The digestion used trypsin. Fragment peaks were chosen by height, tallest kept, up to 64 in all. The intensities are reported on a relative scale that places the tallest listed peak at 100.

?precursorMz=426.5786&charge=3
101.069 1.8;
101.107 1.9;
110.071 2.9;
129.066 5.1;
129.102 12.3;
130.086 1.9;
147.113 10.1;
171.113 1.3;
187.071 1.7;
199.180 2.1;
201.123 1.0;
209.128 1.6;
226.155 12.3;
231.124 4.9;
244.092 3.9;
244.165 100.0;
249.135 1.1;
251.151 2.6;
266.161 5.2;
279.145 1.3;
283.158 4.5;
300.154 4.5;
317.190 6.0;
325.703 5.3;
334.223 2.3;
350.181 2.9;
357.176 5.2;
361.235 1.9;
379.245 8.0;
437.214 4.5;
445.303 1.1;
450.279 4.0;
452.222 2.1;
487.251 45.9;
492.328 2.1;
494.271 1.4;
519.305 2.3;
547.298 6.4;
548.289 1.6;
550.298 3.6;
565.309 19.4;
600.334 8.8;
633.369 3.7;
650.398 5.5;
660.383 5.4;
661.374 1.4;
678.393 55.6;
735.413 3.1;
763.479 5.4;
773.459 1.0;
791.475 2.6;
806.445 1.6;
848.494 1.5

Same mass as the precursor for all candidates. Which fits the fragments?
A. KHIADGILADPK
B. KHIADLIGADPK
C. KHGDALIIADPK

KHIADLIGADPK, option B.

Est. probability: 0.99
Identified fragments:
mz,ion
147.113,y1
244.165,y2
487.251,y5
600.334,y6
266.161,b2
379.245,b3
450.279,b4
565.309,b5
283.158,b5++
678.393,b6
791.475,b7
848.494,b8
129.102,y1-H2O
130.086,y1-NH3
226.155,y2-H2O
249.135,b2-NH3
361.235,b3-H2O
547.298,b5-H2O
660.383,b6-H2O
773.459,b7-H2O
101.107,a1
650.398,a6
763.479,a7
129.066,internal-GA
171.113,internal-IG
187.071,internal-AD
244.092,internal-GAD
251.151,internal-HI
300.154,internal-IAD
357.176,internal-IGAD
437.214,internal-HIAD
110.071,immonium H